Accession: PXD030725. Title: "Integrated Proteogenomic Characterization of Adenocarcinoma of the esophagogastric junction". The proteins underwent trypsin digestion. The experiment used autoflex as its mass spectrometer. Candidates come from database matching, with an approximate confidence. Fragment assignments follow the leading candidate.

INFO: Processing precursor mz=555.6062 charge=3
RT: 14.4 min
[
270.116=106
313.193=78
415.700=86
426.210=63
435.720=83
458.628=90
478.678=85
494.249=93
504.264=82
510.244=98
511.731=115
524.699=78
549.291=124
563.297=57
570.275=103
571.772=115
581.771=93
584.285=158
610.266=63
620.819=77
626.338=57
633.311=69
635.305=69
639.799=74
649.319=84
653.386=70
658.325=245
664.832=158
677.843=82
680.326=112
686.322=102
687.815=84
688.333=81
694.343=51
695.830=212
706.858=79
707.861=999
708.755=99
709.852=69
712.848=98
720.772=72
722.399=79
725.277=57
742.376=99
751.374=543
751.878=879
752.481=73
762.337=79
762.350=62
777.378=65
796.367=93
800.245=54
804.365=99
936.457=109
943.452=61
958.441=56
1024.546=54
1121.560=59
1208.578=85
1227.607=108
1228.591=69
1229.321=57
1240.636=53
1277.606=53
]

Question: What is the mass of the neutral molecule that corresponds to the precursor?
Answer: In daltons, 1663.797, from (m/z − 1.00728) × 3.

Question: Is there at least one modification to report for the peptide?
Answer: No modifications to list.

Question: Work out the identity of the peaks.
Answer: {"426.210": "int GRPD", "504.264": "y4", "563.297": "b5", "620.819": "y10-H2O^2", "633.311": "y5", "649.319": "y11-H2O^2", "658.325": "y11^2", "686.322": "b12-H2O^2", "707.861": "y12^2", "742.376": "y13-H2O^2", "751.374": "y13^2", "751.878": "y13^2 M+1", "762.350": "y6"}

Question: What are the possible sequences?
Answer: YSVGRPDKEELDEK [99%]

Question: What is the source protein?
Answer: LisH domain-containing protein ARMC9 (ARMC9, Q7Z3E5), residues 111 to 124.

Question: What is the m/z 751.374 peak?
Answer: The signal at m/z 751.374 is annotated y13^2: the last 13 residues (SVGRPDKEELDEK), charge 2+.

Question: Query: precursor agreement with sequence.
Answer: From the calculated m/z, 555.6091, an error of -5.1 ppm follows.